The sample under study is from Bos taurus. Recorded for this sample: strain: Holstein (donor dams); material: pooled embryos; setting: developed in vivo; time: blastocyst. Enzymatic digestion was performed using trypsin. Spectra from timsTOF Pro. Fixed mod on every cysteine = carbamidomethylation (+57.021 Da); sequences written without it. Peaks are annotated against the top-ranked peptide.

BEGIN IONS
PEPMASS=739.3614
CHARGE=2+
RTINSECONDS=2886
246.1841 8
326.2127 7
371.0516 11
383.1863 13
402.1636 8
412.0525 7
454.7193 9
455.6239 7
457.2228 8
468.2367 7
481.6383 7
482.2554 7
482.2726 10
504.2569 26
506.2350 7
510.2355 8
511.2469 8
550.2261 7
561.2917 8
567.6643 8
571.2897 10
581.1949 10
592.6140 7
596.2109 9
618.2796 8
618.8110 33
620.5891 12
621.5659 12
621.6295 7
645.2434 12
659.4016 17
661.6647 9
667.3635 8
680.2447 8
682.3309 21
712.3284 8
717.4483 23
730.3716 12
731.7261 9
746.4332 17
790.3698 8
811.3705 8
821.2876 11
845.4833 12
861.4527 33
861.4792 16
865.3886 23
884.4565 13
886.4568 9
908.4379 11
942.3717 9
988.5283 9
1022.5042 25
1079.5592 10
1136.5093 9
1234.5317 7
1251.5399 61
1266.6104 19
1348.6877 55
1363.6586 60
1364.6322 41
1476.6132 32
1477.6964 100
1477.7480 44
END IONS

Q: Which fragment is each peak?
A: 246.1841 = y(2)+ +VK, 659.4016 = y(6)+, 746.4332 = y(7)+ +S, 861.4792 = y(8)+ +D, 511.2469 = y(9)++ +C, 1136.5093 = y(10)+ +D, 1251.5399 = y(11)+ +D, 1364.6322 = y(12)+ +L, 457.2228 = b(4)+, 1234.5317 = y(11)-NH3+, 1477.6964 = prec+

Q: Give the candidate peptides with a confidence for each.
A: ILDDCDSNLSVVK - almost certain

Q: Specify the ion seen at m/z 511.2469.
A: It is y(9)++ at m/z 511.2469: the last 9 residues (CDSNLSVVK), charge 2+.

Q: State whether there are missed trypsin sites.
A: No, none.

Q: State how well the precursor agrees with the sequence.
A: Error in ppm: -3.2 (calculated m/z 739.3638).